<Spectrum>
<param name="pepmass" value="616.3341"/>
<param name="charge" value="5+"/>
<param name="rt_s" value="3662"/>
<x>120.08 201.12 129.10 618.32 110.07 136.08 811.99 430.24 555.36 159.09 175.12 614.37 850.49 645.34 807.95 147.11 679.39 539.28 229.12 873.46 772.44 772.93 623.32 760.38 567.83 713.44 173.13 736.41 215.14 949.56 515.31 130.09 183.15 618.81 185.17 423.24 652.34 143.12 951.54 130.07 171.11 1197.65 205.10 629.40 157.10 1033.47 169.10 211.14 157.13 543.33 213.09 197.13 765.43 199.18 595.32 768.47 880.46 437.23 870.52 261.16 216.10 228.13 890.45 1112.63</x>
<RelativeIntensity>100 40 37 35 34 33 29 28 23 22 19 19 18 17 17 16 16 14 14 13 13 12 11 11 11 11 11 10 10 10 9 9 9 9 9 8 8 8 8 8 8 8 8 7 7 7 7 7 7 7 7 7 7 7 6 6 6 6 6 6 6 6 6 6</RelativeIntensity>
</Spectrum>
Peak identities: [(110.07, "imm H"), (120.08, "imm F"), (129.10, "internal GV-CO"), (143.12, "internal GL-CO"), (157.10, "internal GV"), (159.09, "imm W"), (169.10, "internal PA"), (171.11, "internal GL"), (175.12, "y1"), (183.15, "internal IP-CO"), (201.12, "a2"), (205.10, "internal FG"), (211.14, "internal IP"), (229.12, "b2"), (261.16, "internal LF"), (430.24, "y4"), (437.23, "b8++"), (539.28, "b10++"), (543.33, "y5"), (614.37, "y6"), (679.39, "y13++"), (713.44, "y7"), (760.38, "b7"), (807.95, "y15++"), (850.49, "y8"), (873.46, "b8"), (949.56, "y9")]
Rank 1: LN[Deamidated]HHLSGLFGVSSLAWTGHLVHVAIPASR 80%

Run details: Cleavage enzyme: trypsin. Precursors were fragmented using HCD.